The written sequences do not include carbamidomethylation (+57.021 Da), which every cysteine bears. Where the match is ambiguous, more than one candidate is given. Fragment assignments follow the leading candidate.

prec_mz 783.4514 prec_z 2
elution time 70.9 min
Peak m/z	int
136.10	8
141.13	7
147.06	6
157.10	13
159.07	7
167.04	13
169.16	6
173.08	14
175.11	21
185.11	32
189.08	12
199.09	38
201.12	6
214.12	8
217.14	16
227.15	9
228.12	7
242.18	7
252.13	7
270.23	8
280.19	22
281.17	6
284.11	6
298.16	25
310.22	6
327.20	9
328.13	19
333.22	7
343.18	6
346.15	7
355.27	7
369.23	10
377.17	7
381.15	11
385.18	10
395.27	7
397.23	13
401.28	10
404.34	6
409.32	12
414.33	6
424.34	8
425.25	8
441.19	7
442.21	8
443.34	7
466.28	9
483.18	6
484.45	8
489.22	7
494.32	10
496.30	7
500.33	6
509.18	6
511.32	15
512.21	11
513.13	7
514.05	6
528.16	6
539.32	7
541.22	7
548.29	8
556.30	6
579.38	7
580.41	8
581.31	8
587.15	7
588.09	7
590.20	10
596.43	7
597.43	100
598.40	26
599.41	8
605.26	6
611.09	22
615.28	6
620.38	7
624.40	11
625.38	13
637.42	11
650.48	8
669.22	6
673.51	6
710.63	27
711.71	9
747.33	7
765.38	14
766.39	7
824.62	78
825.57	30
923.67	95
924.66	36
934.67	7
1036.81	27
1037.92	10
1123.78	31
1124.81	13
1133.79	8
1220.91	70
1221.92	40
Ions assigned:
  175.11 y1
  401.28 y3
  500.33 y4
  597.43 y5
  710.63 y6
  824.62 y7
  923.67 y8
  1036.81 y9
  1123.78 y10
  1220.91 y11
  611.09 y11 2+
  217.14 b2
  346.15 b3
  157.10 y1-H2O
  270.23 y2-H2O
  579.38 y5-H2O
  580.41 y5-NH3
  199.09 b2-H2O
  328.13 b3-H2O
  425.25 b4-H2O
  625.38 b6-H2O
  189.08 a2
  615.28 a6
  598.40 y5 13C
  711.71 y6 13C
  825.57 y7 13C
  924.66 y8 13C
  1037.92 y9 13C
  1124.81 y10 13C
  1221.92 y11 13C
Best hit: DTEPSIVNIPVLIR, probability 99%
Modified residues: none
Chemical formula: C70H120N18O22
Precursor mass error: +3.7 ppm
Share of listed intensity explained: 57%
Bonds covered: 11 of 13
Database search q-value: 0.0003
Organism: Trypanosoma brucei
Measured neutral mass: 1564.888 Da

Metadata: Biological source: Trypanosoma brucei. Sample conditions: strain: procyclic form 29-13; material: mitochondrial extract; extract: streptavidin pulldown of biotinylated proteins; genotype: RESC6-TurboID, RESC14 RNAi. Digestion protease: trypsin. Fragmentation: HCD; instrument: Orbitrap Fusion Lumos. Fragment tolerance: 0.5 m/z.